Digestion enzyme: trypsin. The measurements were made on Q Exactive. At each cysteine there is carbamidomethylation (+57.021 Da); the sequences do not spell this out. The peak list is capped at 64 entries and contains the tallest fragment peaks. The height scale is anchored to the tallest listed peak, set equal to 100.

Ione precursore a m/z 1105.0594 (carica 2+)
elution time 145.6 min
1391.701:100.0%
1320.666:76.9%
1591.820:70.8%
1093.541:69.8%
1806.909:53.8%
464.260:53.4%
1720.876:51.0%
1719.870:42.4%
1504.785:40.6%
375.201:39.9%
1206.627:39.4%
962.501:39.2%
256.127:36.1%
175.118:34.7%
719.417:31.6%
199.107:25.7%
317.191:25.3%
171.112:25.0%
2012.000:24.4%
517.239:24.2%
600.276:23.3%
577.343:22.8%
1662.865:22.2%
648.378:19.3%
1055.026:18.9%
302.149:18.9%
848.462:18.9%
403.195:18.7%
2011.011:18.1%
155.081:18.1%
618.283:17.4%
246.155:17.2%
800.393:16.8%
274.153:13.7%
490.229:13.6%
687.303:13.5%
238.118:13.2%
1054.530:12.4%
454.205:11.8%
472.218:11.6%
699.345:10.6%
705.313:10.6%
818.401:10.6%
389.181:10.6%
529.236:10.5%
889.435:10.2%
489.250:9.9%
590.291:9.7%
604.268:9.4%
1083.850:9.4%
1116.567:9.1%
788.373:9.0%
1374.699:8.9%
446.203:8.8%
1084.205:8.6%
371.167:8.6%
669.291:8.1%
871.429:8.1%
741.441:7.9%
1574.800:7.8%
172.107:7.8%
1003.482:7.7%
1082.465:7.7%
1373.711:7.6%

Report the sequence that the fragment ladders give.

The precursor has m/z 1105.0594 and charge 2+, which gives a neutral mass of 2208.104 Da.

y series (read from the C-terminus; start 19.018, water plus a proton):
y1 175.118: +156.100 = R
y2 246.155: +71.037 = A
y3 317.191: +71.036 = A
y4 464.260: +147.069 = F
y5 577.343: +113.083 = L/I
y6 648.378: +71.035 = A
y7 719.417: +71.039 = A
y8 848.462: +129.045 = E
y9 962.501: +114.039 = N
y10 1093.541: +131.040 = M
y11 1206.627: +113.086 = L/I
y12 1320.666: +114.039 = N
y13 1391.701: +71.035 = A
y14 1504.785: +113.084 = L/I
y15 1591.820: +87.035 = S
y16 1662.865: +71.045 = A
y17 1719.870: +57.005 = G
y18 1806.909: +87.039 = S
y20 2011.011: +204.102 = a mass that would fit F + G
End of the y ladder to MH+: 198.10 = a mass that would fit P + T

Beginning at a proton (1.007), read the b ions from the N-terminus:
b2 199.107: +198.100 = a mass that would fit P + T
b3 256.127: +57.020 = G
b4 403.195: +147.068 = F
b5 490.229: +87.034 = S
b(n) 618.283: +128.054 = a mass that would fit Q, or A + G
b(n) 705.313: +87.030 = S
b(n) 818.401: +113.088 = L/I
b(n) 889.435: +71.034 = A
b(n) 1003.482: +114.047 = N
b(n) 1116.567: +113.085 = L/I

These singly charged ions give only part of the sequence: <gap 198.100>GFSGASLANLMNEAALFAAR. Leu and Ile weigh the same, so both are written L.

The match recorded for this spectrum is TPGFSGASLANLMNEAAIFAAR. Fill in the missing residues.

Gap 198.100 -> TP (198.100)
Total: 2208.100 Da calculated, 2208.104 Da from the precursor.

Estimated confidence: 99%
Peak labels: 155.081 -> internal-PG; 171.112 -> a2; 175.118 -> y1; 199.107 -> b2; 238.118 -> b3-H2O; 246.155 -> y2; 256.127 -> b3; 302.149 -> internal-PGF; 317.191 -> y3; 375.201 -> a4; 389.181 -> internal-PGFS; 403.195 -> b4; 446.203 -> internal-PGFSG; 464.260 -> y4; 472.218 -> b5-H2O; 490.229 -> b5; 517.239 -> internal-PGFSGA; 529.236 -> b6-H2O; 577.343 -> y5; 590.291 -> a7; 600.276 -> b7-H2O; 618.283 -> b7; 648.378 -> y6; 687.303 -> b8-H2O; 705.313 -> b8; 719.417 -> y7; 800.393 -> b9-H2O; 818.401 -> b9; 848.462 -> y8; 871.429 -> b10-H2O; 889.435 -> b10; 962.501 -> y9; 1003.482 -> b11; 1054.530 -> y21(2+); 1055.026 -> y21(2+) isotope; 1093.541 -> y10; 1116.567 -> b12; 1206.627 -> y11; 1320.666 -> y12; 1391.701 -> y13; 1504.785 -> y14; 1574.800 -> y15-NH3; 1591.820 -> y15; 1662.865 -> y16; 1719.870 -> y17; 1720.876 -> y17 isotope; 1806.909 -> y18; 2011.011 -> y20; 2012.000 -> y20 isotope